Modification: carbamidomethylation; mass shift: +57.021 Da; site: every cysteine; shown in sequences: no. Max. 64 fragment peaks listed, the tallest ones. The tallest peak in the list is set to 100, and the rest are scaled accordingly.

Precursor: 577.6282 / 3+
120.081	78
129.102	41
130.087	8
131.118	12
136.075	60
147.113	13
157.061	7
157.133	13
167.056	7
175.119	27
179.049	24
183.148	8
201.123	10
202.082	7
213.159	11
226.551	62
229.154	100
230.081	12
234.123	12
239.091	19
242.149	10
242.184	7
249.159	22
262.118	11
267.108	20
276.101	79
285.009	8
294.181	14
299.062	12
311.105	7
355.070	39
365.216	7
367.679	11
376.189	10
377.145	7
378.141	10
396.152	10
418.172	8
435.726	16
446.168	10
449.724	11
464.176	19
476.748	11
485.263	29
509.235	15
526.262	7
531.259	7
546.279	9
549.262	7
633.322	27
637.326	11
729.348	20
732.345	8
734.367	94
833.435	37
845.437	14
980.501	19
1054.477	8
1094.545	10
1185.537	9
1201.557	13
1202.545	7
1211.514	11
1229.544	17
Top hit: HEEIKNFVTSELER (confidence 99%)
Modified residues: none; Chemical formula: C75H119N21O26; Theoretical neutral mass: 1729.8635 Da; Mass error: -0.4 ppm; Explained intensity: 31%; Backbone bonds with an ion: 9 of 13; Species: Fervidobacterium changbaicum; Precursor neutral mass: 1729.863 Da; Residues whose order the peaks leave open: H1-E2, S10-E13
Labelled peaks: 120.081 [immonium F] | 175.119 [y(1)] | 267.108 [b(2)] | 367.679 [b(6)-NH3^2] | 376.189 [b(6)^2] | 378.141 [b(3)-H2O] | 396.152 [b(3)] | 449.724 [b(7)^2] | 509.235 [b(4)] | 633.322 [y(5)] | 637.326 [b(5)] | 734.367 [y(6)] | 833.435 [y(7)] | 980.501 [y(8)] | 1094.545 [y(9)]

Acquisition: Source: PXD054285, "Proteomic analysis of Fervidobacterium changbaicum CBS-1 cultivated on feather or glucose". The biological source of the sample is Fervidobacterium changbaicum. The digestion used trypsin. The mass spectrometer used for acquisition was Orbitrap Exploris 480.